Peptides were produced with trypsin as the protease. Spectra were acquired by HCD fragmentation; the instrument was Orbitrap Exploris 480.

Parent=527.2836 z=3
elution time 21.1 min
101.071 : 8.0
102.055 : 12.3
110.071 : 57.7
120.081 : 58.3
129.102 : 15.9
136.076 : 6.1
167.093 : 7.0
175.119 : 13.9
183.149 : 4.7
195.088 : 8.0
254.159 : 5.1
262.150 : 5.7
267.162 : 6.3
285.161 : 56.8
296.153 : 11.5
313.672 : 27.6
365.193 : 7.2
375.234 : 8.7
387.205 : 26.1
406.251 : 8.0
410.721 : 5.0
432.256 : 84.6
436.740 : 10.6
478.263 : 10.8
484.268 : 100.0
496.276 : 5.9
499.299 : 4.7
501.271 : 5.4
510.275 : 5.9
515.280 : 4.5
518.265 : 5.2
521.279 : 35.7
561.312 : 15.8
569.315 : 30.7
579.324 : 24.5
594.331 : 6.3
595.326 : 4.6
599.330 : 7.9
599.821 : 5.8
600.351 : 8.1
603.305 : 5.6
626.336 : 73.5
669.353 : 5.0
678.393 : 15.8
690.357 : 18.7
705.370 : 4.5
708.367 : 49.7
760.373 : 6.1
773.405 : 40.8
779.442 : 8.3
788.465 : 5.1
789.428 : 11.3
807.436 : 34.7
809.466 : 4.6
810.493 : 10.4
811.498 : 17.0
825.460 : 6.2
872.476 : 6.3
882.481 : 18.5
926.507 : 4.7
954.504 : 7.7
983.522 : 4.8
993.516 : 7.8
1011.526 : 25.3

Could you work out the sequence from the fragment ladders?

The precursor at m/z 527.2836, charge 3+, has a neutral mass of 1578.829 Da.

Start at 19.018 (water plus a proton) and follow the y series from the C-terminus:
y1 175.119: +156.101 = R
y2 262.150: +87.031 = S
y3 375.234: +113.084 = L/I
y4 432.256: +57.022 = G
y5 569.315: +137.059 = H
y6 626.336: +57.021 = G
y7 773.405: +147.069 = F
y8 872.476: +99.071 = V
Gap from the last y ion to MH+: 707.36 = a gap that this step does not resolve

b series from the N-terminal end, starting value H+ (1.007):
b(n) 579.324: +578.317 = a gap that this step does not resolve
b(n) 708.367: +129.043 = E
b(n) 807.436: +99.069 = V
b(n) 954.504: +147.068 = F
b(n) 1011.526: +57.022 = G

Reading, N- to C-terminus: [gap 578.317]EVFGHGLSR (unresolved stretches are given as masses). L is written for L/I.

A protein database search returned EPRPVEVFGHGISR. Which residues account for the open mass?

- EPRPV: calculated 578.318, observed 578.317
The peptide's calculated mass is 1578.827 Da.

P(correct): 99%
Peak identities:
175.119 y1
262.150 y2
375.234 y3
432.256 y4
569.315 y5
285.161 y5^2
626.336 y6
313.672 y6^2
773.405 y7
387.205 y7^2
872.476 y8
436.740 y8^2
484.268 y13^3
579.324 b5
708.367 b6
807.436 b7
954.504 b8
1011.526 b9
603.305 b11^2
365.193 b3-H2O
561.312 b5-H2O
690.357 b6-H2O
789.428 b7-H2O
993.516 b9-H2O
102.055 a1
779.442 a7
926.507 a8
521.279 precursor-H2O^3
167.093 GH-CO internal
195.088 GH internal
254.159 PR internal
678.393 PRPVEV internal
110.071 Imm-H
120.081 Imm-F